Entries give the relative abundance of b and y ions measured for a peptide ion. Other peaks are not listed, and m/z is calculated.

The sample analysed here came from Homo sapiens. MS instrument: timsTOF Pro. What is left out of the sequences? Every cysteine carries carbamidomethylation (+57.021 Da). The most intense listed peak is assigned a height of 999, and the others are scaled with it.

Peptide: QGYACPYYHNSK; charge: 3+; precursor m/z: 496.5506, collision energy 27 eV
234.145,"306" y(2)
348.188,"500" y(3)
349.151,"403" b(3)
406.190,"521" y(6)++
420.188,"285" b(4)
454.717,"569" y(7)++
485.247,"596" y(4)
534.732,"999" y(8)++
580.218,"370" b(5)
648.310,"467" y(5)
811.373,"387" y(6)
840.335,"118" b(7)
908.426,"591" y(7)
1068.457,"177" y(8)

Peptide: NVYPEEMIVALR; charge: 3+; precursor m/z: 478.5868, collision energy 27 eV
359.240,"558" y(3)
377.182,"637" b(3)
416.241,"881" y(7)++
458.309,"725" y(4)
571.393,"999" y(5)
702.433,"411" y(6)
732.320,"88" b(6)
863.360,"940" b(7)

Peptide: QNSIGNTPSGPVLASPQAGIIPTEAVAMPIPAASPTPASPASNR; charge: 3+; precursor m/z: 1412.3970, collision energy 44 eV
499.257,"525" y(10)++
544.284,"721" y(5)
662.336,"999" y(14)++
715.337,"700" b(7)
767.405,"824" y(16)++
1084.538,"690" y(11)
1117.068,"721" y(23)++
1152.564,"330" b(12)
1173.610,"773" y(24)++

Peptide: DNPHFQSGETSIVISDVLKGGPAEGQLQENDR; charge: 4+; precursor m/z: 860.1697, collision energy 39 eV
290.146,"312" y(2)
370.162,"456" b(6)++
404.189,"476" y(3)
464.189,"236" b(4)
506.710,"630" b(9)++
533.231,"266" y(4)
544.752,"446" y(9)++
557.233,"999" b(10)++
600.749,"758" b(11)++
611.257,"492" b(5)
657.292,"302" b(12)++
657.308,"394" y(12)++
661.290,"579" y(5)
706.826,"440" b(13)++
739.316,"261" b(6)
749.866,"440" y(14)++
774.374,"353" y(6)
806.408,"302" y(15)++
806.884,"379" b(15)++
826.348,"282" b(7)
855.942,"430" y(16)++
883.369,"236" b(8)
902.433,"108" y(7)
913.931,"384" b(17)++
956.972,"225" y(18)++
959.454,"543" y(8)
1012.412,"118" b(9)
1013.514,"574" y(19)++
1063.032,"374" b(20)++
1063.048,"487" y(20)++
1113.460,"348" b(10)
1119.590,"553" y(21)++
1159.534,"261" y(10)
1200.492,"113" b(11)
1240.109,"338" b(24)++
1256.587,"307" y(11)
1313.576,"133" b(12)
1313.608,"312" y(12)
1332.649,"241" b(26)++
1370.630,"174" y(13)
1412.644,"241" b(13)